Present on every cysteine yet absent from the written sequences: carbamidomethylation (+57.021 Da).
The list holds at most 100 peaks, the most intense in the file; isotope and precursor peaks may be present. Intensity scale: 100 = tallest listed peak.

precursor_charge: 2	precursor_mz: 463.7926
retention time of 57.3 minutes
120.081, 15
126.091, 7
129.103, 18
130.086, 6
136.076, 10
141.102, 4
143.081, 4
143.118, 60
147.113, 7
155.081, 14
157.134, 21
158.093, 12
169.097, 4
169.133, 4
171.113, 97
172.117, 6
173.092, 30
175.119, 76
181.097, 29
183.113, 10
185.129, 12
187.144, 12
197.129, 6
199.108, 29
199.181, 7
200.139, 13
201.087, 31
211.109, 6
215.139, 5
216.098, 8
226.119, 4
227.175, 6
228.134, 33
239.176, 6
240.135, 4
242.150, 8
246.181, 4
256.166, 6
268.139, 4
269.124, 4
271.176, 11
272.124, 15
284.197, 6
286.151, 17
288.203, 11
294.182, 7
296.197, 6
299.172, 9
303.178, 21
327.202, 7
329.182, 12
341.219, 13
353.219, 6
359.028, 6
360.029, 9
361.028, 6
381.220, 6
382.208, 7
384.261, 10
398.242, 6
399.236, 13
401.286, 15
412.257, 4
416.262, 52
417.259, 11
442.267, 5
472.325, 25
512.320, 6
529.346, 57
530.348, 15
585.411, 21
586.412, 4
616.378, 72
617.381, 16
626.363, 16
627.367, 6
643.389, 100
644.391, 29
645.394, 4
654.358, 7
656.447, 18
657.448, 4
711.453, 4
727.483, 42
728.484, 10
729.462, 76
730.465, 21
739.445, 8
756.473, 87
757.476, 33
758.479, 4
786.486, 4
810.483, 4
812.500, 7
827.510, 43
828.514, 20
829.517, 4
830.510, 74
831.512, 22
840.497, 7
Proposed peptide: VALNILQR
Probability correct: 99%
Other contenders: none
Elemental formula: C41H75N13O11
Calculated mass: 925.5709 Da
Bonds covered: 7 of 7
Precursor neutral mass: 925.571 Da
Order not fixed by the main ion series: none
Labelled peaks:
175.119 → y1
303.178 → y2
416.262 → y3
529.346 → y4
643.389 → y5
756.473 → y6
827.510 → y7
171.113 → b2
284.197 → b3
398.242 → b4
158.093 → y1-NH3
286.151 → y2-NH3
399.236 → y3-NH3
512.320 → y4-NH3
626.363 → y5-NH3
739.445 → y6-NH3
810.483 → y7-NH3
143.118 → a2
157.134 → int AL-CO
185.129 → int AL
199.181 → int IL-CO
200.139 → int LN-CO
227.175 → int IL
228.134 → int LN
242.150 → int LQ
299.172 → int ALN
341.219 → int LNI
412.257 → int ALNI
172.117 → b2 iso1
530.348 → y4 iso1
627.367 → y5-NH3 iso1
644.391 → y5 iso1
645.394 → y5 iso2
757.476 → y6 iso1
758.479 → y6 iso2
828.514 → y7 iso1
829.517 → y7 iso2

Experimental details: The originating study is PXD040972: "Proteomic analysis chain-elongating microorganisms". Cell pellets lysed by bead beating in TEAB/NaDOC/B-PER, TCA precipitation, reduction, alkylation, trypsin digestion, HLB SPE; nanoLC C18 (EASY-nLC 1200) with Q Exactive Plus Orbitrap, DDA top 10, label-free quantification. Sample details: organism: Clostridium kluyveri-dominated enrichment culture; material: cell pellet; medium: mineral medium. The digestion used trypsin. MS/MS fragmentation: HCD.